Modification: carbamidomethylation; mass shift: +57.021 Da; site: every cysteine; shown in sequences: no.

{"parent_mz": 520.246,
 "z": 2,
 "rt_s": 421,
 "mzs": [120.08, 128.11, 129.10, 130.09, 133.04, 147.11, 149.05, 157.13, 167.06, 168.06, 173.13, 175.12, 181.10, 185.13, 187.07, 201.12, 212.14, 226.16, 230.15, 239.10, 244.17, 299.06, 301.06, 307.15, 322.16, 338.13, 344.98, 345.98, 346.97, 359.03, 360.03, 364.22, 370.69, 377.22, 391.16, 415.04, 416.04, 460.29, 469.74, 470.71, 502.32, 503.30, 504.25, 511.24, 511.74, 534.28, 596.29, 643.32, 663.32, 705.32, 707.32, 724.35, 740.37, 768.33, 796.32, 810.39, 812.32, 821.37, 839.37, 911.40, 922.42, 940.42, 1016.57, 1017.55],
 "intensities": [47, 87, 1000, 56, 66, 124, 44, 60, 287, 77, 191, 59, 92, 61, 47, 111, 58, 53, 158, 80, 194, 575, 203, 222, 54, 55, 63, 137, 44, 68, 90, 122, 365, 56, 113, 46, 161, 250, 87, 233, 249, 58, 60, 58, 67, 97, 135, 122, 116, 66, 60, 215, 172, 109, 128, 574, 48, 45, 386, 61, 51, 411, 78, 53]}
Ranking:
* VTDQGICPK with a sodium ion in place of a proton (+21.982 Da); the site is not settled (prob. 0.90)
Protein: E3 ubiquitin-protein ligase TRIM41 (TRIM41, Q8WV44)
Protein positions: 221-229
Organism: Homo sapiens
Measured neutral mass: 1038.477 Da
Explained peaks:
y1	147.11
y2	244.17
y7	839.37
y8	940.42
y8++	470.71
b2	201.12
b3	338.13
b7	796.32
y1-H2O	129.10
y1-NH3	130.09
y2-H2O	226.16
y7-H2O	821.37
y8-H2O	922.42
a2	173.13
a7	768.33
precursor-H2O++	511.24
precursor-NH3++	511.74
C(cam) immonium	133.04

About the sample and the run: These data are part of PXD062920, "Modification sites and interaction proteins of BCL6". The sample was sourced from Homo sapiens. Sample details: material: BCL6 immunocomplex gel band; extract: BCL6 immunoprecipitation, in-gel trypsin digest; treatment: bait: BCL6. Proteins were subjected to digestion with trypsin. For these measurements the instrument was Orbitrap Fusion Lumos and fragmentation was done by HCD.